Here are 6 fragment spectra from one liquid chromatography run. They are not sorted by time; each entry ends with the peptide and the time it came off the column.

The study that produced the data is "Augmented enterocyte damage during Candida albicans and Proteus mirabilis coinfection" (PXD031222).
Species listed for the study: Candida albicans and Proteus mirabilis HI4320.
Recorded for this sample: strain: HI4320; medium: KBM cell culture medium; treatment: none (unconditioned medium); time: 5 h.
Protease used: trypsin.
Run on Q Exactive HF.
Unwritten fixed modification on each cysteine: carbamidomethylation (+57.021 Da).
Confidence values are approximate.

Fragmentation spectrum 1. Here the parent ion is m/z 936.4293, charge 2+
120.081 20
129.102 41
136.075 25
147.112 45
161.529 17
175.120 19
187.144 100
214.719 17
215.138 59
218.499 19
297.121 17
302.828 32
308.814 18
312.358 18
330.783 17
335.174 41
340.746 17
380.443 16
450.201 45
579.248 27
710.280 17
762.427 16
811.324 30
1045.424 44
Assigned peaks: 120.081 imm F, 129.102 y1-H2O, 147.112 y1, 187.144 a2, 215.138 b2, 335.174 y3, 450.201 y4, 579.248 y5, 710.280 y6, 811.324 y7, 1045.424 y9
Best hit: TLAEGQQVSFTMEN[+0.9840]GMK
Est. probability: 0.99
RT (min): 87.4

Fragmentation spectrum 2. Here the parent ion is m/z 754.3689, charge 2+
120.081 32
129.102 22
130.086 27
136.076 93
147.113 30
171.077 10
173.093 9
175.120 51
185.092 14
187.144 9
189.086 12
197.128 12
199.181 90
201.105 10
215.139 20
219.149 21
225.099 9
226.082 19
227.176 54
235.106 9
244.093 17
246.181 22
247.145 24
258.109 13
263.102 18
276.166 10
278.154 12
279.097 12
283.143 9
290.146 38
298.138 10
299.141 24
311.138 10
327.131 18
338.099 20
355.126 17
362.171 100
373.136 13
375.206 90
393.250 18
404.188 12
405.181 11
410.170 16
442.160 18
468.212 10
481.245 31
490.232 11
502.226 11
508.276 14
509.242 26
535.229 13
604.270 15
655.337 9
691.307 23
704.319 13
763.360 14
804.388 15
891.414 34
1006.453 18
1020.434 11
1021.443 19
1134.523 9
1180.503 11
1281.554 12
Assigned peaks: 129.102 y1-H2O, 130.086 y1-NH3, 147.113 y1, 199.181 a2, 227.176 b2, 278.154 y2, 327.131 int NDP, 375.206 y3, 490.232 y4, 604.270 y5, 691.307 y6, 804.388 y7, 891.414 y8, 1006.453 y9, 1180.503 y11, 1281.554 y12
Best hit: LLTSSN[+0.9840]SLSNDPMK
Est. probability: 0.99
RT (min): 59.1

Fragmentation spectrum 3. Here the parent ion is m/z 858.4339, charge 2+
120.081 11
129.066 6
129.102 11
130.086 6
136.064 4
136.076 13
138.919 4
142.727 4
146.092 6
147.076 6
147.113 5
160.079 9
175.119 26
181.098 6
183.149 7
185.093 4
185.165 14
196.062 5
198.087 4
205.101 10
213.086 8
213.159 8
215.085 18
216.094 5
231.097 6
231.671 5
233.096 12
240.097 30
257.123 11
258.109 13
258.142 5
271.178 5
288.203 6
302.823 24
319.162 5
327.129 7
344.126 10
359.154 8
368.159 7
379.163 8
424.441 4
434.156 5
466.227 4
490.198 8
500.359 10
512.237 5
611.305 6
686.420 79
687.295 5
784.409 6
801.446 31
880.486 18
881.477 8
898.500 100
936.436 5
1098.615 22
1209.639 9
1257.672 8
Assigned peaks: 175.119 y1, 185.093 int PN[+0.9840]-CO, 185.165 int LV-CO, 205.101 a2, 213.086 int PN[+0.9840], 213.159 int LV, 215.085 b2-H2O, 231.097 int TE, 233.096 b2, 240.097 int EQ-H2O, 257.123 int QQ, 258.109 int EQ, 271.178 y2-NH3, 288.203 y2, 344.126 b3-H2O, 359.154 int TEQ, 490.198 b4, 500.359 y4, 512.237 int PN[+0.9840]GEL, 611.305 int PN[+0.9840]GELV, 686.420 y6, 801.446 y7, 880.486 y8-H2O, 881.477 y8-NH3, 898.500 y8, 1098.615 y10, 1209.639 y11-NH3
Best hit: MTEQQSLPN[+0.9840]GELVLR
Est. probability: 0.99
RT (min): 91.5

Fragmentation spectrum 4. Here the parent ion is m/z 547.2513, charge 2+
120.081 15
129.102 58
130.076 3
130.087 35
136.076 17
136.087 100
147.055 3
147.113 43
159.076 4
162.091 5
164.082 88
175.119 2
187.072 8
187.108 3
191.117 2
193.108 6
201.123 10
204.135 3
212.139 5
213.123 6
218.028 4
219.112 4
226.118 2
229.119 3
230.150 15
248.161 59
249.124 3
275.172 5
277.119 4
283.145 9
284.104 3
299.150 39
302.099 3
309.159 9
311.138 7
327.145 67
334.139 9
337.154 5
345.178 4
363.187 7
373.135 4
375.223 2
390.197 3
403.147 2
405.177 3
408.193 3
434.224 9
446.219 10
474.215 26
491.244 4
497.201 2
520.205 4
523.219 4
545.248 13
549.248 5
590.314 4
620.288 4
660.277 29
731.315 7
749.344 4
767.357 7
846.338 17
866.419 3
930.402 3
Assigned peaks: 120.081 imm F, 129.102 y1-H2O, 130.087 y1-NH3, 136.076 imm Y, 136.087 a1, 147.113 y1, 159.076 int AD-CO, 164.082 b1, 187.072 int AD, 191.117 int FA-CO, 219.112 int FA, 230.150 y2-H2O, 248.161 y2, 283.145 int YF-CO, 299.150 a2, 302.099 int DAD, 311.138 int YF, 327.145 b2, 334.139 int FAD, 345.178 y3-H2O, 363.187 y3, 373.135 int ADAD, 403.147 int DADT, 405.177 int FADA, 434.224 y4, 446.219 a3, 474.215 b3, 497.201 int YFAD, 545.248 b4, 549.248 y5, 620.288 y6, 660.277 b5, 731.315 b6, 749.344 y7-H2O, 767.357 y7, 846.338 b7
Best hit: [+26.0157]-HYFADADTK
Est. probability: 0.90
RT (min): 44.3

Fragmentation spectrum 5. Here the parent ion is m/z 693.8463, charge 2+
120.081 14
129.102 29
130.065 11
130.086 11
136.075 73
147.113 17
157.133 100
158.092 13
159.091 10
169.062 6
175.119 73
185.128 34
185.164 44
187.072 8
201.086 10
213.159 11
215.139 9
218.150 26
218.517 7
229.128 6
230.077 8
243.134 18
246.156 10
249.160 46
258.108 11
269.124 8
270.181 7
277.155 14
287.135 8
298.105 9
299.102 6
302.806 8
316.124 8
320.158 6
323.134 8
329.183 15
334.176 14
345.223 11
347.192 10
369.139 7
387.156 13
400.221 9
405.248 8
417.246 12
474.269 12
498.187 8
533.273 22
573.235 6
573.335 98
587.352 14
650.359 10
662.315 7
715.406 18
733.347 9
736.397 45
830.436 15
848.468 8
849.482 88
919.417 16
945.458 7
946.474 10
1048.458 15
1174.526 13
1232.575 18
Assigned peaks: 158.092 y1-NH3, 175.119 y1, 185.164 a2, 213.159 b2, 229.128 y2-NH3, 246.156 y2, 345.223 y3, 474.269 y4, 587.352 y5, 715.406 y6, 830.436 y7, 945.458 y8, 1174.526 y10
Best hit: LVNDDN[+0.9840]QIEVAR
Est. probability: 0.99
RT (min): 39.9

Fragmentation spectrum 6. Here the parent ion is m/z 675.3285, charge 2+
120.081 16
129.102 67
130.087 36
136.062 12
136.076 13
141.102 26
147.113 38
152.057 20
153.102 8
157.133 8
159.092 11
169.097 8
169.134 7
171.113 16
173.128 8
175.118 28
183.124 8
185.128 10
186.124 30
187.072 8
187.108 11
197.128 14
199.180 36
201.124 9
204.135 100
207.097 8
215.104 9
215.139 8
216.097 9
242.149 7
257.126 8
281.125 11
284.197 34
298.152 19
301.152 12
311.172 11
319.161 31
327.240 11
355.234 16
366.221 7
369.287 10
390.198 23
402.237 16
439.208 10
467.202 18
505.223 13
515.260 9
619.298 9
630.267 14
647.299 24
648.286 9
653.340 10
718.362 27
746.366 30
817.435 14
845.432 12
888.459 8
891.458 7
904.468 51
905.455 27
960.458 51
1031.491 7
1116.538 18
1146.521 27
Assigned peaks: 129.102 y1-H2O, 130.087 y1-NH3, 136.076 imm Y, 147.113 y1, 159.092 imm W, 183.124 b1, 186.124 y2-H2O, 187.072 int DA, 187.108 y2-NH3, 204.135 y2, 215.104 int VD, 281.125 b2-NH3, 298.152 b2, 301.152 y3-H2O, 319.161 y3, 390.198 y4, 467.202 b3-NH3, 505.223 y5, 619.298 a4, 630.267 b4-NH3, 647.299 b4, 746.366 b5, 817.435 a6, 845.432 b6, 960.458 b7, 1031.491 b8, 1146.521 b9
Best hit: [+26.0157]-RDWYVVDADGK
Est. probability: 0.90
RT (min): 72.1